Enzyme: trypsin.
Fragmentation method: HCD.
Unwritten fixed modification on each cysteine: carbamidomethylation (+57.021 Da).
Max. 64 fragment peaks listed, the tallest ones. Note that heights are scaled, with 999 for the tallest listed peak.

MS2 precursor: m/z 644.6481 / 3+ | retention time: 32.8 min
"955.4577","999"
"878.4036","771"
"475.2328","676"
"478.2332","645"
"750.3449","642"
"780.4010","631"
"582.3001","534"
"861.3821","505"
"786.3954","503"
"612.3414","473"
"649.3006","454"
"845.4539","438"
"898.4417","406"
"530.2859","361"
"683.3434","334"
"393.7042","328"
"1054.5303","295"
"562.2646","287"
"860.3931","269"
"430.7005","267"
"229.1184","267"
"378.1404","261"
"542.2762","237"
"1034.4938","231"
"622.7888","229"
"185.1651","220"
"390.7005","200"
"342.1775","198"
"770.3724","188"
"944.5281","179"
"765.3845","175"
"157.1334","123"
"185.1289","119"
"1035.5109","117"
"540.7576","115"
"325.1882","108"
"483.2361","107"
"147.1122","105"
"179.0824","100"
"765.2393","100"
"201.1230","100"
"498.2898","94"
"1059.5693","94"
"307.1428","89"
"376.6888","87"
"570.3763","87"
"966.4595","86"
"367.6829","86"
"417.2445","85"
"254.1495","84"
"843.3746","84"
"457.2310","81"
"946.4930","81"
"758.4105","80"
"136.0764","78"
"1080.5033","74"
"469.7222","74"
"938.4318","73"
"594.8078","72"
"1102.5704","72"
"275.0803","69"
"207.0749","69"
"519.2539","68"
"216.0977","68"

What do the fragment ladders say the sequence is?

Charge 3+ and m/z 644.6481 put the neutral mass of the precursor at 1930.922 Da.

The y series is read from the C-terminus and starts from water plus a proton (19.018):
y1 147.1122: +128.0944 = K
y2 307.1428: +160.0306 = C(+57.02)
y4 475.2328: +168.0900 = a gap that could be A + P
y5 562.2646: +87.0318 = S
y6 649.3006: +87.0360 = S
y7 750.3449: +101.0443 = T
y8 878.4036: +128.0587 = Q
y? 1034.4938: +156.0902 = a gap that could be R, or G + V
Remainder from the last y ion to MH+: 897.44 = residues left unassigned

b ladder from the N-terminus, baseline proton = 1.007:
b? 483.2361: +482.2288 = residues left unassigned
b? 582.3001: +99.0640 = V
b? 683.3434: +101.0433 = T
b? 770.3724: +87.0290 = S
b? 898.4417: +128.0693 = Q
b? 955.4577: +57.0160 = G
b? 1054.5303: +99.0726 = V

Sequence with mass gaps: <482.2288>VTSQGVQTSS<168.0900>CK.

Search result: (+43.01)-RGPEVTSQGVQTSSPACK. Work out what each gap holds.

482.2288 = (+43.01)-RGPE (calculated 482.224)
168.0900 = PA (calculated 168.090)
Peptide mass: 1930.917 Da (calculated).

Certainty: confident
Labelled peaks: 147.11 -> y1, 307.14 -> y2, 475.23 -> y4, 562.26 -> y5, 649.30 -> y6, 750.34 -> y7, 878.40 -> y8, 1034.49 -> y10, 483.24 -> b4, 582.30 -> b5, 683.34 -> b6, 342.18 -> b6++, 770.37 -> b7, 898.44 -> b8, 955.46 -> b9, 478.23 -> b9++, 1054.53 -> b10, 860.39 -> y8-H2O, 861.38 -> y8-NH3, 430.70 -> y8-H2O++, 376.69 -> b7-H2O++, 938.43 -> b9-NH3, 469.72 -> b9-NH3++, 519.25 -> b10-NH3++, 966.46 -> parent++, 201.12 -> internal VT, 216.10 -> internal SQ, 229.12 -> internal EV